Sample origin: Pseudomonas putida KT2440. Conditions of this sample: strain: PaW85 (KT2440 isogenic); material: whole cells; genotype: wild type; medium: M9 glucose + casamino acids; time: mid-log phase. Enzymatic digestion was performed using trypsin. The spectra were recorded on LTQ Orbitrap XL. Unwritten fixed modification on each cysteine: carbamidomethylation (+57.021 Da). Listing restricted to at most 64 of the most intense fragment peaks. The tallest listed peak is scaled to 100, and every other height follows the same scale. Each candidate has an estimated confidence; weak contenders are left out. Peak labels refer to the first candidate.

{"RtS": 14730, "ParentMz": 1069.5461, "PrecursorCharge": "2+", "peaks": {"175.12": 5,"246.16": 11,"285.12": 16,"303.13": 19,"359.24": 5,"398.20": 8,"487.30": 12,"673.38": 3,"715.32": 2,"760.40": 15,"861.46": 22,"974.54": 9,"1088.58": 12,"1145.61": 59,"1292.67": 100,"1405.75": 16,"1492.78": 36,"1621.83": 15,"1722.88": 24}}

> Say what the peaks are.
- y1, 175.12
- y2, 246.16
- b3-H2O, 285.12
- b3, 303.13
- y3, 359.24
- b4-H2O, 398.20
- y4, 487.30
- y5, 673.38
- b7-H2O, 715.32
- y6, 760.40
- y7, 861.46
- y8, 974.54
- y9, 1088.58
- y10, 1145.61
- y11, 1292.67
- y12, 1405.75
- y13, 1492.78
- y14, 1621.83
- y15, 1722.88

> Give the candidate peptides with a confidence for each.
SNTLTESIFGNLTSWQIAR
Posterior probability: 99%

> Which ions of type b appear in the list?
b3.

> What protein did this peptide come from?
Acetyl-coenzyme A carboxylase carboxyl transferase subunit alpha (accA, Q88MG4), residues 44 to 62.

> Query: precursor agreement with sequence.
Calculated m/z: 1069.5475; error: -1.3 ppm.

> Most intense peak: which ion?
The peak at m/z 1292.67 is y11: the last 11 residues (FGNLTSWQIAR), charge 1+.